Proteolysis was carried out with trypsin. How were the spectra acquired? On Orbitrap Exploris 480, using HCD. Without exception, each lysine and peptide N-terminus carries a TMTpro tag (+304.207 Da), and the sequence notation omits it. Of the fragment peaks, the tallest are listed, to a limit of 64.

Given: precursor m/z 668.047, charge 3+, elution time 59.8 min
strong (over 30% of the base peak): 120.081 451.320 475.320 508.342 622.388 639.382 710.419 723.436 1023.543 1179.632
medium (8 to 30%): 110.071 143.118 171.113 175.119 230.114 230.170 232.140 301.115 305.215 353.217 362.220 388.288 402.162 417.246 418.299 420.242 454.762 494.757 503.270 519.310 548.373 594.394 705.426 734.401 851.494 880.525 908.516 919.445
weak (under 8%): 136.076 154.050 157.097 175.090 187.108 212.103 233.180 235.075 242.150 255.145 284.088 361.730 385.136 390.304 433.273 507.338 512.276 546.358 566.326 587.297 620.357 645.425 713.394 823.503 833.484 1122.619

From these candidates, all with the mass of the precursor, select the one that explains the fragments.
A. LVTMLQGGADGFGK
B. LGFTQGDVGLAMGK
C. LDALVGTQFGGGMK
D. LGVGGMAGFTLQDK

Answer: B
Looking at matched b and y ions, we get 3 for A, 15 for B, 3 for C and 3 for D.

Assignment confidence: 0.99
Fragment ions: immonium F at 120.081 | internal GL-CO at 143.118 | internal VG at 157.097 | internal GL at 171.113 | internal TQ-H2O at 212.103 | internal TQ at 230.114 | internal GLA at 242.150 | internal QGD at 301.115 | whole tag at 305.215 | a(1) at 390.304 | internal TQGD at 402.162 | b(1) at 418.299 | y(1) at 451.320 | b(2) at 475.320 | y(2) at 508.342 | a(3) at 594.394 | b(3) at 622.388 | y(3) at 639.382 | b(4)-H2O at 705.426 | y(4) at 710.419 | b(4) at 723.436 | y(5) at 823.503 | b(5)-H2O at 833.484 | b(5) at 851.494 | y(6) at 880.525 | b(6) at 908.516 | b(7) at 1023.543 | b(8) at 1122.619 | b(9) at 1179.632